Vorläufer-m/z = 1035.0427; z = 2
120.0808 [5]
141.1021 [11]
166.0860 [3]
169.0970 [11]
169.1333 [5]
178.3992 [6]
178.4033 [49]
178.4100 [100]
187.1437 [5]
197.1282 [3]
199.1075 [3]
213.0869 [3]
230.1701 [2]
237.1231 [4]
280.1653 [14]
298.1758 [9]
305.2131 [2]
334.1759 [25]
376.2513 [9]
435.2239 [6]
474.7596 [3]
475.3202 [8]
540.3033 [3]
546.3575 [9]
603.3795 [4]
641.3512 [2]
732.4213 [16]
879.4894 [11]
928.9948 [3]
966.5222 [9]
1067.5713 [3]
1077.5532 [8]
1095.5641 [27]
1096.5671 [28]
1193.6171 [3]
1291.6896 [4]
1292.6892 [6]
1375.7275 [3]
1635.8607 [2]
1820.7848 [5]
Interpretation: [+304.2071]-AVAGEFSEPVTLETPAF
How sure: secure, 99%
PTMs: a TMTpro tag on the N-terminus
Elemental formula: C89[13C]7H146N18[15N]2O30
Explained intensity: 50%
Bond coverage: 13 of 16
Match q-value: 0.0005
From protein: Fibronectin type III and SPRY domain-containing protein 1 (FSD1, Q9BTV5)
Position in protein: 252-268
Organism: Homo sapiens
Order not shown by the fragments: P9-V10, T11-E13
Peak labels: y1 at 166.0860, y2 at 237.1231, y3 at 334.1759, y4 at 435.2239, b1 at 376.2513, b2 at 475.3202, b3 at 546.3575, b4 at 603.3795, b5 at 732.4213, b6 at 879.4894, b7 at 966.5222, b8 at 1095.5641, b10 at 1291.6896, b8-H2O at 1077.5532, a8 at 1067.5713, int PVT-H2O at 280.1653, int PVT at 298.1758, int PVTLE at 540.3033, int PVTLET at 641.3512, immonium F at 120.0808, intact tag at 305.2131, b8+i at 1096.5671, b10+i at 1292.6892

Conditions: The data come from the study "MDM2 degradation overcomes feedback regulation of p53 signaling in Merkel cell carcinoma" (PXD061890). The sample was obtained from Homo sapiens. The peptides come from proteins digested with trypsin. These are HCD spectra acquired on Orbitrap Fusion Lumos.